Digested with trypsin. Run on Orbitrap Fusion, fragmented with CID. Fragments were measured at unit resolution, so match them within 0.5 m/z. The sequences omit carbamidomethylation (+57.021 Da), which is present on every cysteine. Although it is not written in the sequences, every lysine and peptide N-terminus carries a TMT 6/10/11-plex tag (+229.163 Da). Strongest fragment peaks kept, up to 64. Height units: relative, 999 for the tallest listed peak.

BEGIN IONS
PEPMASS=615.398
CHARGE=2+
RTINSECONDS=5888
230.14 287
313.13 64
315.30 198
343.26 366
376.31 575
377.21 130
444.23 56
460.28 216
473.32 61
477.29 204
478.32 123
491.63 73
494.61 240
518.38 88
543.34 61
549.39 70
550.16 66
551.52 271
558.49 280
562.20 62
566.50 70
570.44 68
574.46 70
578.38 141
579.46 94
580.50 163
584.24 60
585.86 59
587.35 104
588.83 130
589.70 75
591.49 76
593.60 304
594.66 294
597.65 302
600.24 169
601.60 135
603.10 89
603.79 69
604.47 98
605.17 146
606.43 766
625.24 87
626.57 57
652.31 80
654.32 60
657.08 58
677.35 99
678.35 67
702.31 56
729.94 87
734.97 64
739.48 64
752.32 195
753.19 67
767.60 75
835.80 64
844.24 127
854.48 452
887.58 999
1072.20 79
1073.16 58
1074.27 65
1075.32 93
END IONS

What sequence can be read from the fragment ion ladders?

The neutral mass of the precursor (m/z 615.398, 2+) is 1228.781 Da.

y series, read from the C-terminus, beginning at water plus a proton (19.018):
y1 376.31: +357.29 = K(+229.16)
y3 578.38: +202.07 = tentatively A + M, or D + S, or T + T, order unknown
y4 677.35: +98.97 = V
y6 887.58: +210.23 = tentatively L/I + P, order unknown
Gap from the last y ion to MH+: 342.21 = L/I with the terminal +229.16

The b series is read from the N-terminus and starts from a proton (1.007):
b1 343.26: +342.25 = L/I with the terminal +229.16
b 739.48: +396.22 = an unassigned stretch
b 854.48: +115.00 = D
Last b ion to whole peptide (MH+, less water): 357.30 = K(+229.16)

Across the two ladders, b 739.48 to the complement of y 578.38: 87.06 = S

Together the steps give L[210.23 Da]VSDK, with each open stretch written as its mass. L stands for leucine or isoleucine, which have the same mass.

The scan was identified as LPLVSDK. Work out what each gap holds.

- PL: calculated 210.137, observed 210.23
Its calculated mass is 1228.780 Da, and the precursor gives 1228.781.

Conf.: probable
Fragment annotation:
m/z 315.30: a1
m/z 343.26: b1
m/z 376.31: y1
m/z 377.21: y1 isotope
m/z 444.23: y6^2+
m/z 473.32: y2-H2O
m/z 578.38: y3
m/z 606.43: prec-H2O^2+
m/z 677.35: y4
m/z 739.48: b5
m/z 854.48: b6
m/z 887.58: y6